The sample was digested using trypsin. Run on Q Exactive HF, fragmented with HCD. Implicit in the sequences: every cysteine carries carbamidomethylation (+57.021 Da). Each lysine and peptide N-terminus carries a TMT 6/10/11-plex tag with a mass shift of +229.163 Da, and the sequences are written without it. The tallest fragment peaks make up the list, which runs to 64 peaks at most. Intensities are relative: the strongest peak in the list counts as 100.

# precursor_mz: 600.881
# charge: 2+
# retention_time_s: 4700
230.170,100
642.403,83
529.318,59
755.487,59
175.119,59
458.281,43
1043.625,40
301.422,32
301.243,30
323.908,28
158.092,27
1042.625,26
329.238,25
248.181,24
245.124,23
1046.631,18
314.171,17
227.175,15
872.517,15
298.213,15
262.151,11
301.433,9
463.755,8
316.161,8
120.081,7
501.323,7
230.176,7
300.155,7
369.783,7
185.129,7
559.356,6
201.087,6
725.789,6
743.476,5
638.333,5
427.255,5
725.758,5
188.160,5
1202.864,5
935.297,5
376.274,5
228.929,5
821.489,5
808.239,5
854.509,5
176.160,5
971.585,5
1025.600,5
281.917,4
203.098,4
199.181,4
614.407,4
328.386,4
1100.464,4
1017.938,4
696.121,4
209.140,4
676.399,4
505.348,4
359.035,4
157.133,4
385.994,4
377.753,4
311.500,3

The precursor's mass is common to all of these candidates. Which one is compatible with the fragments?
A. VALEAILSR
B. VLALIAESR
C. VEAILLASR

C: VEAILLASR. Tally of matched b and y ions: 6 for A, 4 for B and 10 for C.

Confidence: 0.99
What each peak is: y1 = 175.119, y2 = 262.151, y5 = 559.356, y7 = 743.476, y8 = 872.517, b1 = 329.238, b2 = 458.281, b3 = 529.318, b4 = 642.403, b5 = 755.487, y1-NH3 = 158.092, y2-NH3 = 245.124, y3-NH3 = 316.161, y8-H2O = 854.509, a1 = 301.243, a3 = 501.323, a4 = 614.407, internal AI-CO = 157.133, internal AI = 185.129, internal IL-CO = 199.181, internal EA = 201.087, internal IL = 227.175, internal AIL = 298.213, internal EAI = 314.171, internal EAIL = 427.255, intact tag = 230.170